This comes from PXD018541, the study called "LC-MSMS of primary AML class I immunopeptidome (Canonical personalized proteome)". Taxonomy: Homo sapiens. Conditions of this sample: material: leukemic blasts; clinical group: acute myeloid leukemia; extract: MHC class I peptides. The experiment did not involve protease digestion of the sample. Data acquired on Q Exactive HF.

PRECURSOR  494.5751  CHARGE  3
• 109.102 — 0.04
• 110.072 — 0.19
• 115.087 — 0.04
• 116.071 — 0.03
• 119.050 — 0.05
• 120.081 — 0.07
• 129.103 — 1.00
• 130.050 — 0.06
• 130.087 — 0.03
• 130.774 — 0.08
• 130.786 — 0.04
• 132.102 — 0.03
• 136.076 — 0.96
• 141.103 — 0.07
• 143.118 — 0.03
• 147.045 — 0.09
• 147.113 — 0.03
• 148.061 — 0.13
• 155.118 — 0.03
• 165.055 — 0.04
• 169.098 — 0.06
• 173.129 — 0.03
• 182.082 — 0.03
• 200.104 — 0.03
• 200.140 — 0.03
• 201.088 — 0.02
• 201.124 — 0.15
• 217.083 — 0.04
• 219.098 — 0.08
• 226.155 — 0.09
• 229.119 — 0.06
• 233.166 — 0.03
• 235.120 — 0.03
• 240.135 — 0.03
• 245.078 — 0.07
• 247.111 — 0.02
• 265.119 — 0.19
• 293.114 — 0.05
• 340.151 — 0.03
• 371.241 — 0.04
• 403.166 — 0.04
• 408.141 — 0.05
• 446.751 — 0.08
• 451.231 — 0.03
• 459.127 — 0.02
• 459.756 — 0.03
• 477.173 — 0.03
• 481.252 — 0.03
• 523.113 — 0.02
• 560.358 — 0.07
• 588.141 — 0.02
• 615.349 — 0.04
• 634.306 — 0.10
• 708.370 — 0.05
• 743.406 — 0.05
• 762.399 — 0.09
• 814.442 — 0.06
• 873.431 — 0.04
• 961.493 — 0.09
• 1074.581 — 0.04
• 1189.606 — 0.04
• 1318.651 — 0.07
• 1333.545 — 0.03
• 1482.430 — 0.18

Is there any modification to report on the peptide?
No, none.

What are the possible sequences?
YEDIAQKSKAEAE, firm, 99%

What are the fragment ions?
{"y1-H2O": 130.050, "imm Y": 136.076, "y1": 148.061, "y2-H2O": 201.088, "y2": 219.098, "a2": 265.119, "b2": 293.114, "b3": 408.141, "y9 2+": 481.252, "y6": 634.306, "y7": 762.399, "y8-NH3": 873.431, "y9": 961.493, "y10": 1074.581, "y11": 1189.606, "y12": 1318.651}